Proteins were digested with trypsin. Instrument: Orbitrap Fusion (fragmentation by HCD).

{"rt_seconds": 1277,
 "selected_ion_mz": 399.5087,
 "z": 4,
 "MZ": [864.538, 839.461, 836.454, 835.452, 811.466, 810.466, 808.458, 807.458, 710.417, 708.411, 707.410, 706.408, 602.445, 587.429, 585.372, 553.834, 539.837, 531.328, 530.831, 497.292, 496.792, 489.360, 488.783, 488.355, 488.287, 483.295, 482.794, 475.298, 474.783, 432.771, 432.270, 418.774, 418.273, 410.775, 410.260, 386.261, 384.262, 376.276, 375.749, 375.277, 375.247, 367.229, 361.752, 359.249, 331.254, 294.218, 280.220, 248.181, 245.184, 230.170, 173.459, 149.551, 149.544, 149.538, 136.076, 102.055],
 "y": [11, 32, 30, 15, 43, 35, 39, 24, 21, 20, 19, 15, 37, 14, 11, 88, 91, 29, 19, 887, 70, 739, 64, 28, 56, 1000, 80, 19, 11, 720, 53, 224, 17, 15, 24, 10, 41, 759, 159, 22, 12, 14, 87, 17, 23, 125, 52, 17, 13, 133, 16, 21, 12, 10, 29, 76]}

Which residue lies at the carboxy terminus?
Residue: lysine (K).

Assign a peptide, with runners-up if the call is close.
  [+229.1629]-K[+229.1629]YNELLK[+229.1629]	0.99

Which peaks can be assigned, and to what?
376.276  y1
489.360  y2
245.184  y2^2
602.445  y3
587.429  b1
294.218  b1^2
375.749  b2^2
864.538  b3
432.771  b3^2
497.292  b4^2
553.834  b5^2
359.249  y1-NH3
488.287  b4-H2O^2
488.783  b4-NH3^2
102.055  immonium E
136.076  immonium Y
230.170  whole tag

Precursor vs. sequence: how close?
Referenced to the computed m/z of 399.5088, the error is -0.4 ppm.